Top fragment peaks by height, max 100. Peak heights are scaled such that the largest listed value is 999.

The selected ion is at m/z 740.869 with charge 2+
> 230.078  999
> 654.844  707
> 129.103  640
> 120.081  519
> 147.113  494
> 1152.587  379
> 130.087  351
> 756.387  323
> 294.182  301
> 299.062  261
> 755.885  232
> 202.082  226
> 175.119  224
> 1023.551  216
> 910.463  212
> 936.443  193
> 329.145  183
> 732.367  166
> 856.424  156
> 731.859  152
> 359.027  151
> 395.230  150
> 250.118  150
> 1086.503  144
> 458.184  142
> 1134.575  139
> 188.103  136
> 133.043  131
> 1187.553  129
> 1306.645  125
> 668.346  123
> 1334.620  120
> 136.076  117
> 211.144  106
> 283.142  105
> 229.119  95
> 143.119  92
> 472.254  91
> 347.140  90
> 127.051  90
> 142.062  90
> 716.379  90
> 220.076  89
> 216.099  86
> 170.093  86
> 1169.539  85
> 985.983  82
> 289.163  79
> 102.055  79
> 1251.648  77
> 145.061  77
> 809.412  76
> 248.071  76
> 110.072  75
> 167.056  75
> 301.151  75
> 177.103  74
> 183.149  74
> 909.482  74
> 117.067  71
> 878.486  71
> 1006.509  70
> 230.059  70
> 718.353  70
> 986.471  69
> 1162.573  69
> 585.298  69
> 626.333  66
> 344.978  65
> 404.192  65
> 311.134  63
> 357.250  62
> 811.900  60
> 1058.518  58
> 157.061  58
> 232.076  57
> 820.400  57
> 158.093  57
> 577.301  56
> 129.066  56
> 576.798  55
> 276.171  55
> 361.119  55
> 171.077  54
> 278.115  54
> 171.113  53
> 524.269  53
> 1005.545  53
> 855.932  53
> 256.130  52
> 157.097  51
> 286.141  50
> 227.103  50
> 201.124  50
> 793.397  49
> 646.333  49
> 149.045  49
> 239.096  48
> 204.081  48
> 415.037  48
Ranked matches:
- [Carbamidomethyl]-DGVELTREETFK (confidence 85%)
Bonds covered: 10 of 11; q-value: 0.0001; Order not fixed by the main ion series: R7-E8
Annotation:
mz,ion
230.078,b(2)
654.844,y(11)(2+)
129.103,y(1)-H2O
120.081,imm. F
147.113,y(1)
1152.587,y(9)
130.087,y(1)-NH3
294.182,y(2)
202.082,a(2)
1023.551,y(8)
910.463,y(7)
329.145,b(3)
732.367,parent-H2O(2+) 13C
731.859,parent-H2O(2+)
395.230,y(3)
1086.503,b(9)
458.184,b(4)
1134.575,y(9)-H2O
1187.553,b(10)
1334.620,b(11)
229.119,internal VE
1169.539,b(10)-H2O
102.055,imm. E
1251.648,y(10)
145.061,a(1)
809.412,y(6)
301.151,a(3)
1006.509,y(8)-NH3
626.333,y(10)(2+)
311.134,b(3)-H2O
577.301,y(9)(2+) 13C
576.798,y(9)(2+)
276.171,y(2)-H2O
524.269,y(4)
1005.545,y(8)-H2O
157.097,internal GV
286.141,internal GVE
201.124,internal VE-CO
646.333,y(11)-NH3(2+)

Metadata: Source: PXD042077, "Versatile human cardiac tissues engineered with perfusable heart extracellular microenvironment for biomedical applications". Derived from Sus scrofa domesticus. The sample: material: decellularized heart extracellular matrix hydrogel. Digested with trypsin. The instrument was Q Exactive HF, and the fragmentation method was HCD.